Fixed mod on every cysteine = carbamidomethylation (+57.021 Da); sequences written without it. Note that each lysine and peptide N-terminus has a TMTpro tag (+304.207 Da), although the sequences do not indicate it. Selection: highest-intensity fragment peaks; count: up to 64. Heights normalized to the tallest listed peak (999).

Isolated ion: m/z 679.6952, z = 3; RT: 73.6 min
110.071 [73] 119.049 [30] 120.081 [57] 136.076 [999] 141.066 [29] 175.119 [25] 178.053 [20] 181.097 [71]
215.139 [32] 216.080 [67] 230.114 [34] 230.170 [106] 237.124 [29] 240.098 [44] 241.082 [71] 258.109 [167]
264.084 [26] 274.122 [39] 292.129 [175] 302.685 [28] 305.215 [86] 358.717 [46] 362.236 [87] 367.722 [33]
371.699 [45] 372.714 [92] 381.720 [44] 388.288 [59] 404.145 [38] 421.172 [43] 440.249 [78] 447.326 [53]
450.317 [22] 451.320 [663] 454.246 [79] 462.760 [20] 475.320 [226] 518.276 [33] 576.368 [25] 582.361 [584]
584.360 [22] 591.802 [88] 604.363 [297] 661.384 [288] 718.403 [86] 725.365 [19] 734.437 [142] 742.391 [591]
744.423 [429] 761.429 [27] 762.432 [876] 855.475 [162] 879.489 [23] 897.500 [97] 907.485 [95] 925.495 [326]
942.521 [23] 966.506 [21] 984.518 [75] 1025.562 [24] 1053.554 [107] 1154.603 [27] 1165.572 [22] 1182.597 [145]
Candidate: GIEGTYQELCMK 99%
Mods: only the fixed ones | Chemical formula: C76[13C]14H147N17[15N]4O27S2 | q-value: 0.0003 | Protein match: Long-chain-fatty-acid--CoA ligase 6 (Acsl6, Q91WC3) | Measured neutral mass: 2036.064 Da | Stretches of unproven order: none
What each peak is:
imm Y 136.076
int(QE-CO) 230.114
int(QE-H2O) 240.098
int(QE) 258.109
int(LC) 274.122
int(YQ) 292.129
tag ion 305.215
b1 362.236
y3²⁺ 371.699
int(YQE) 421.172
a2 447.326
y1 451.320
b2 475.320
a3 576.368
y2 582.361
b3 604.363
b4 661.384
y3-NH3 725.365
a5 734.437
y3 742.391
b5-H2O 744.423
b5 762.432
y4 855.475
a6 897.500
b6-H2O 907.485
b6 925.495
y5-H2O 966.506
y5 984.518
a7 1025.562
b7 1053.554
a8 1154.603
b8-NH3 1165.572
b8 1182.597

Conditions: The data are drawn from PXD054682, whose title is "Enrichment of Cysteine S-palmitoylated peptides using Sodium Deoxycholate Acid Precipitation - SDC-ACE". Species in the dataset: Acyrthosiphon pisum and Mus musculus. Sample conditions: material: tissue membrane protein fraction (pooled TMT mix of six tissues); tmt channels: kidney, heart, brain, liver, brown adipose tissue, white adipose tissue (2 replicates each), tissue mixture; extract: SDC-ACE enriched de-palmitoylated peptides; method: TMTpro labelling, high pH RP fractionation, Orbitrap Exploris 480, HCD; fraction: high pH fraction 05. Protein cleavage by trypsin. Fragmentation by HCD.